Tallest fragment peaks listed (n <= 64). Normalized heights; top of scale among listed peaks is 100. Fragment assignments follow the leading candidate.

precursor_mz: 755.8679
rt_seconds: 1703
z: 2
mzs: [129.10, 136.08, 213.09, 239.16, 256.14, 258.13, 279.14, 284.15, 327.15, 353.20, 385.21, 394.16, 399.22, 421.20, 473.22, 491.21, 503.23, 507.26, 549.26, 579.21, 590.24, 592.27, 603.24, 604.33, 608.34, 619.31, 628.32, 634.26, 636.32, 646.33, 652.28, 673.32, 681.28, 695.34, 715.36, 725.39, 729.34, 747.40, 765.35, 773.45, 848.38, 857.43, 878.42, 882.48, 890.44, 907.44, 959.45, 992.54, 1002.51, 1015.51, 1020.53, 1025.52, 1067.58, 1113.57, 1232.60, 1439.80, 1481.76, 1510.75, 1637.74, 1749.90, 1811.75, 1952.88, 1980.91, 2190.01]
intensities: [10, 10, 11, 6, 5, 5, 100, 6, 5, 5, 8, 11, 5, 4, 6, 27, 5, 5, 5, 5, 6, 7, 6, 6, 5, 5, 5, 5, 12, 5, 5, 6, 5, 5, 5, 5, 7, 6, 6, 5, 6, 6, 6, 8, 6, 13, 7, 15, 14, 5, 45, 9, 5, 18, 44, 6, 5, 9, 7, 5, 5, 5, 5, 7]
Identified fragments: 279.14 is y2+, 1020.53 is b10+, 1232.60 is b12+, 491.21 is y4+, 1002.51 is b10-H2O+, 907.44 is b9+, 394.16 is y3+, 136.08 is imm. Y, 385.21 is b4+, 673.32 is b7+
First choice: AALEKGCSFLPDPY, probability 0.90
Modified residues: none
Chemical formula: C69H103N15O21S
Calculated monoisotopic mass: 1509.7174 Da
Bond coverage: 6 of 13
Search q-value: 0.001
From protein: Prosaposin (PSAP, P07602)
Neutral mass: 1509.721 Da
Order not shown by the fragments: A1-E4, K5-C7, S8-F9, P13-Y14

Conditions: The analysed material came from Homo sapiens. The peptides were not produced by a protease digestion step. The instrument was TripleTOF 5600.